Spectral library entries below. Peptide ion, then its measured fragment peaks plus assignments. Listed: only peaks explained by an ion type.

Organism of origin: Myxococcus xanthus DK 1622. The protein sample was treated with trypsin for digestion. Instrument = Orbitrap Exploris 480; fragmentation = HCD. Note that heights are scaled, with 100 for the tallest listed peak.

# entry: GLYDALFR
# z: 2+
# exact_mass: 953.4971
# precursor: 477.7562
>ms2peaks
251.10|7 int. YD-28
279.10|14 int. YD
305.16|4 y2-17
322.19|13 y2
350.14|5 int. YDA
392.71|5 y6^2+
418.24|3 y3-17
435.27|16 y3
468.75|4 parent-18^2+
506.31|54 y4
615.31|8 b6-18
621.34|74 y5
766.39|3 y6-18
784.40|100 y6
Confidence in the match: 0.99